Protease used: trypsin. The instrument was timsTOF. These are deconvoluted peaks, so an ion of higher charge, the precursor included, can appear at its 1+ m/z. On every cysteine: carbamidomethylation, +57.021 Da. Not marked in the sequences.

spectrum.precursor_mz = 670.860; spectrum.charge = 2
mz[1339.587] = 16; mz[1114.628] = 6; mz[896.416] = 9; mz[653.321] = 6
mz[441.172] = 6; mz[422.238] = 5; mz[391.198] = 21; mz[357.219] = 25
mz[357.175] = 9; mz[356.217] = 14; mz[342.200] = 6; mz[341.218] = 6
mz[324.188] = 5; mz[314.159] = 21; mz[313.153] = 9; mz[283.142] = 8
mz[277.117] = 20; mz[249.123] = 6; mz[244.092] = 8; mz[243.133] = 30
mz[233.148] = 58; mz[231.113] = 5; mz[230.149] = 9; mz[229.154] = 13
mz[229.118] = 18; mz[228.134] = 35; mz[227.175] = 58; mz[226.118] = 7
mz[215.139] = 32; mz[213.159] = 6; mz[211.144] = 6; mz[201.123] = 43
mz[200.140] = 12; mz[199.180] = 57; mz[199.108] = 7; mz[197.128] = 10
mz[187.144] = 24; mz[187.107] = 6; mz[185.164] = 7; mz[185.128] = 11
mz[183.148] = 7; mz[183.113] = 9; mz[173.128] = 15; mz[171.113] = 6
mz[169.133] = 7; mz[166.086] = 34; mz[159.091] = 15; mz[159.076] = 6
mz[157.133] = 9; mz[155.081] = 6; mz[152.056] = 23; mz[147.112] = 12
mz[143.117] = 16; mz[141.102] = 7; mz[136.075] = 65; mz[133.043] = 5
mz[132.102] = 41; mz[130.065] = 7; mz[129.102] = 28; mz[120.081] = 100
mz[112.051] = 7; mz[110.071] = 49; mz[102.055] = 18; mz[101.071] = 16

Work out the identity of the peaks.
y_1 +I 132.102
y_2 +T 233.148
b_2 +LN 228.134
b_3 +Y 391.198
b_5 +YV 653.321
b_8 +GGE 896.416
y_2-H2O 215.139
a_2 200.140
int GGE 244.092
int EIV 342.200
int GGEI 357.175
imm E 102.055
imm Y 136.075

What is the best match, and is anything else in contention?
LNYYVGGEIVTI [near certain]

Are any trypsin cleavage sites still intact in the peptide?
None.

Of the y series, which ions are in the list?
y1 and y2.

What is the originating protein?
Coatomer subunit beta' (Copb2, O55029), residues 543 to 554.